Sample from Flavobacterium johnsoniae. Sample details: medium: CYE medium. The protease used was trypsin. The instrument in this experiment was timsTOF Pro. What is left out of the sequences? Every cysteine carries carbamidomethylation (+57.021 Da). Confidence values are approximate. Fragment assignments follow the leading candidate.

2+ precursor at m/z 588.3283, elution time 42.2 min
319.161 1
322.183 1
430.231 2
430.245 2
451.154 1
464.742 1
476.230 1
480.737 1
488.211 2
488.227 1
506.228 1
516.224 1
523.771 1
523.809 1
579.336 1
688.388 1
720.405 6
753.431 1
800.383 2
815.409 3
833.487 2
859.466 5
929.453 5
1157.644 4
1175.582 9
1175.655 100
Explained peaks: y2 322.183, y6 720.405, y7 833.487, y9++ 523.809, b7 753.431, precursor 1175.655
Shortlist:
1) EGRIPLSTFR, probability 90%
Chemical formula: C52H86N16O15
Calculated mass: 1174.6459 Da
Precursor error: -3.2 ppm
Matched intensity: 71%
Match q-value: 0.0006
Protein: Small ribosomal subunit protein uS3 (rpsC, A5FMZ4)
Location: 169-178
Order taken from the database: G2-R3, P5-S7, F9-R10